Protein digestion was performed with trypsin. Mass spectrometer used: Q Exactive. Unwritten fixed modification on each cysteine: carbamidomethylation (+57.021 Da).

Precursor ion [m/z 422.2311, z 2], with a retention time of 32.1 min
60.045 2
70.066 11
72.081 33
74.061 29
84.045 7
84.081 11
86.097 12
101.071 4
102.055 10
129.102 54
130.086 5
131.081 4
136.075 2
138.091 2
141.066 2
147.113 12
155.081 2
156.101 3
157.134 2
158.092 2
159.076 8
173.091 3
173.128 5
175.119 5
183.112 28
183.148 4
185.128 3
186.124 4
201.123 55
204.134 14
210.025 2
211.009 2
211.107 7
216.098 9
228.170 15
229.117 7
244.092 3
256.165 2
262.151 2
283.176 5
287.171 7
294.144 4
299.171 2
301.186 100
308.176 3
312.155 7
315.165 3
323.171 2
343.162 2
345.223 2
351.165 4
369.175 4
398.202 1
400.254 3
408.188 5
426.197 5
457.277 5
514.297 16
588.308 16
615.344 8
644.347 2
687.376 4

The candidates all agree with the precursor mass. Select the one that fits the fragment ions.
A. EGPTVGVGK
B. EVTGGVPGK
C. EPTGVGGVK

(B)

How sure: 99%
Fragment ions: immonium P 70.066, immonium V 72.081, immonium T 74.061, immonium E-18 84.045, immonium K-17 84.081, a1 102.055, y1-18 129.102, y1-17 130.086, internal TG-28 131.081, internal TG-18 141.066, y1 147.113, internal PG 155.081, internal TG 159.076, y2-18 186.124, a2 201.123, y2 204.134, b2-18 211.107, internal TGG 216.098, b2 229.117, y3-18 283.176, y7-18(2+) 299.171, y3 301.186, y7(2+) 308.176, b3-18 312.155, internal VTGG 315.165, b4-18 369.175, y4 400.254, b5-18 426.197, y5 457.277, y6 514.297, y7 615.344